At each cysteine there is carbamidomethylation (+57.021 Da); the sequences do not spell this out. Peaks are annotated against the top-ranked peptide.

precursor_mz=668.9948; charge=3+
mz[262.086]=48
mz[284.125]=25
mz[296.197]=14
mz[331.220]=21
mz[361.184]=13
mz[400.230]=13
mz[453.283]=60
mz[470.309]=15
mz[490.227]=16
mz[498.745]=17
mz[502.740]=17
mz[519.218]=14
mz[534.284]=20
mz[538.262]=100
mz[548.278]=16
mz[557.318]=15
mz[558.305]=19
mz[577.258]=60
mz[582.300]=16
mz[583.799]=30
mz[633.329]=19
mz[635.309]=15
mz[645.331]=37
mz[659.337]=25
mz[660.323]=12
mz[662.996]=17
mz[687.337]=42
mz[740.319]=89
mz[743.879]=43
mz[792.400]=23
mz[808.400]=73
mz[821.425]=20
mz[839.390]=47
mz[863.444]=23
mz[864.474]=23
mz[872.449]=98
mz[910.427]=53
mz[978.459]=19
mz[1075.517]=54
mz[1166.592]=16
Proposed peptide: unidentified
Observed mass: 2003.963 Da

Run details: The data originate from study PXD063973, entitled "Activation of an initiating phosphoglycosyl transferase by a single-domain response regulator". Biological source: Myxococcus xanthus DK 1622. Recorded for this sample: strain: DK1622 background; material: cells. Digest: trypsin. Acquisition details: instrument Orbitrap Exploris 480, fragmentation HCD.